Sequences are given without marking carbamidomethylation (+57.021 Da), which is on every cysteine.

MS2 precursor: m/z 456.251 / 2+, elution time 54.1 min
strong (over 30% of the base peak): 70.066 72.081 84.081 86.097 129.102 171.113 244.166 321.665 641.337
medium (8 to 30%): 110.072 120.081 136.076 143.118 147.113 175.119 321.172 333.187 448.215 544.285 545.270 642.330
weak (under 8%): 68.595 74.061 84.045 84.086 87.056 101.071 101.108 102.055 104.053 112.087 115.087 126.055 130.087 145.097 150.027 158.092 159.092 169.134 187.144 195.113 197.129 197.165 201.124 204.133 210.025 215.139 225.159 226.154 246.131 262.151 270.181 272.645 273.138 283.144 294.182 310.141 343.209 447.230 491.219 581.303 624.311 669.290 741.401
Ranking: {"GLVPPN(deam)ASR": "95%"}
Elemental formula: C39H66N12O13; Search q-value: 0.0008; Protein match: Galectin-7 (LGALS7, P47929); Observed mass: 910.487 Da; Order not shown by the fragments: G1-L2
Fragment ions:
* 70.066 = Imm-P
* 72.081 = Imm-V
* 86.097 = Imm-L/I
* 112.087 = Imm-R-NH3
* 143.118 = a2
* 158.092 = y1-NH3
* 169.134 = VP-CO internal
* 171.113 = b2
* 175.119 = y1
* 195.113 = PP internal
* 197.129 = VP internal
* 262.151 = y2
* 270.181 = b3
* 273.138 = y5++
* 294.182 = VPP internal
* 310.141 = PPN(deam) internal
* 321.665 = y6++
* 333.187 = y3
* 448.215 = y4
* 545.270 = y5
* 624.311 = y6-H2O

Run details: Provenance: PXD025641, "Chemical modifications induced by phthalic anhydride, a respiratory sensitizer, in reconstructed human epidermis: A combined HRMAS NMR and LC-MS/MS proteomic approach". The sample was sourced from Homo sapiens. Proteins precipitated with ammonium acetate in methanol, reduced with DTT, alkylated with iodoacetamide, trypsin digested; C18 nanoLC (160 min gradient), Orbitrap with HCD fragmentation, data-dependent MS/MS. Cleavage enzyme: trypsin. Spectra were acquired on Q Exactive HF.